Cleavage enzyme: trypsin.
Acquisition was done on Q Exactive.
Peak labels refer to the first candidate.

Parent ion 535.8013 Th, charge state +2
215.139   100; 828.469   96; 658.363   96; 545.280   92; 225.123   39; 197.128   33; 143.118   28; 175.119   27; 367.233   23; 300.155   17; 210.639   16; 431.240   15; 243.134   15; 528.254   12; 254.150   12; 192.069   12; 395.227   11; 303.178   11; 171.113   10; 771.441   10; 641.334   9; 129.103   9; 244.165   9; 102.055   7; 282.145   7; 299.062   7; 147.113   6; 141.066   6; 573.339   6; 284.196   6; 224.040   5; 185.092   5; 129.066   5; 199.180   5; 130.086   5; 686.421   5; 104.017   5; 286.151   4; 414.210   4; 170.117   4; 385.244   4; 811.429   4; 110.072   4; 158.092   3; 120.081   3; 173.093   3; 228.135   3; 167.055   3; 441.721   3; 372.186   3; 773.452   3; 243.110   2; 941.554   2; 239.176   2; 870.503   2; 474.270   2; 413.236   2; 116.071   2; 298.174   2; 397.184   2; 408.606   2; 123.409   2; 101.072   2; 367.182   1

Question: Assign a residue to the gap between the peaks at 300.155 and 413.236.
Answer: The separation is 113.081, consistent with leucine or isoleucine (L/I) at residue mass 113.084.

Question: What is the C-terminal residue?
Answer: Arginine, R.

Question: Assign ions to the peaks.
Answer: 101.072 (imm. Q), 102.055 (a1), 143.118 (LG-CO internal), 158.092 (y1-NH3), 171.113 (LG internal), 175.119 (y1), 215.139 (a2), 225.123 (b2-H2O), 228.135 (LN internal), 243.110 (NQ internal), 243.134 (b2), 282.145 (b3-H2O), 284.196 (LGL internal), 286.151 (y2-NH3), 300.155 (b3), 303.178 (y2), 385.244 (a4), 395.227 (b4-H2O), 413.236 (b4), 414.210 (y3-NH3), 431.240 (y3), 528.254 (y4-NH3), 545.280 (y4), 641.334 (y5-NH3), 658.363 (y5), 771.441 (y6), 828.469 (y7), 941.554 (y8)

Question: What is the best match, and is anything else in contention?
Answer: ELGLLNQQR - 99%

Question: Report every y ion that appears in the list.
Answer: y1, y2, y3, y4, y5, y6, y7 and y8.

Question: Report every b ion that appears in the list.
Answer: b2, b3 and b4.

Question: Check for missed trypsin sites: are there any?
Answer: Missed cleavages: none.